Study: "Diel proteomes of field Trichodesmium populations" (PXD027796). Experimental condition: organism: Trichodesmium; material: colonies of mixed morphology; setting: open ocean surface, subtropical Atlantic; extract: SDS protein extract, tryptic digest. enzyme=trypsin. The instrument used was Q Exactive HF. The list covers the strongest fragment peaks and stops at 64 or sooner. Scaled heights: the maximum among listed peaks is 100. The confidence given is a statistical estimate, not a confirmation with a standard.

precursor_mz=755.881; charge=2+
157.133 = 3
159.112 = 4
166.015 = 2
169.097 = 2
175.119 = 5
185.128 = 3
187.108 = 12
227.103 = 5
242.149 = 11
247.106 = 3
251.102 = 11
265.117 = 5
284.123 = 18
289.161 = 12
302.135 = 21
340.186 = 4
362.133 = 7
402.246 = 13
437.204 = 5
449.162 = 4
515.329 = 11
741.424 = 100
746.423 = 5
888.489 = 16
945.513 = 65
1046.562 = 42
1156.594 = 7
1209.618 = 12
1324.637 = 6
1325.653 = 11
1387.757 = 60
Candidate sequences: {"VSDYTGFPEILGGR": "secure, 99%"}
Mods: none; Calculated monoisotopic mass: 1509.7464 Da; Explained intensity: 73%; Bonds covered: 10 of 13; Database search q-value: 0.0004; Order not shown by the fragments: V1-S2, P8-E9
Peak annotations: y(1) (175.119), y(3) (289.161), y(4) (402.246), y(5) (515.329), y(7) (741.424), y(8) (888.489), y(9) (945.513), y(10) (1046.562), y(11) (1209.618), y(12) (1324.637), b(2) (187.108), b(3) (302.135), b(2)-H2O (169.097), b(3)-H2O (284.123), a(2) (159.112), int. PE (227.103), int. YT-H2O (247.106), int. YT (265.117), int. PEI (340.186)